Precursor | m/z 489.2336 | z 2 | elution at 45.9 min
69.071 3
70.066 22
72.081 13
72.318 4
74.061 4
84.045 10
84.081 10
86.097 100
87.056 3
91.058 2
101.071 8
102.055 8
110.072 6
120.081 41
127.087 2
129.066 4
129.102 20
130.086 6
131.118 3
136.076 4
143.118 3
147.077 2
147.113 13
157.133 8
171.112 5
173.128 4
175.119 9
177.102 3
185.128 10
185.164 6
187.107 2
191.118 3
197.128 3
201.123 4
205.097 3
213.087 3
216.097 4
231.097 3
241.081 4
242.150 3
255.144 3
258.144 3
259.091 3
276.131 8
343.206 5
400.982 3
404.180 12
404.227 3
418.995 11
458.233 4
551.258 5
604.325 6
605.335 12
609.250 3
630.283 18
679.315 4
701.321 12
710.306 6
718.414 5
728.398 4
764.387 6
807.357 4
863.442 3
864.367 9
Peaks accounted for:
- 147.113: y1
- 609.250: y5
- 710.306: y6
- 807.357: y7
- 404.180: y7^2
- 864.367: y8
- 171.112: b2
- 129.102: y1-H2O
- 130.086: y1-NH3
- 143.118: a2
- 70.066: imm P
- 74.061: imm T
- 84.045: imm E-H2O
- 84.081: imm K-NH3
- 86.097: imm L/I
- 102.055: imm E
ID: IGPTEDSMK
Probability correct: 99%
Elemental formula: C40H68N10O16S
Calculated monoisotopic mass: 976.4535 Da
Precursor neutral mass: 976.453 Da
Order taken from the database: E5-M8

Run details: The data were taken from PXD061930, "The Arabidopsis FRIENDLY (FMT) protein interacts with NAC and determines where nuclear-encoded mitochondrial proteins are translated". The origin of the sample is Arabidopsis thaliana. Peptides were produced with trypsin as the protease. Which instrument? Q Exactive Plus.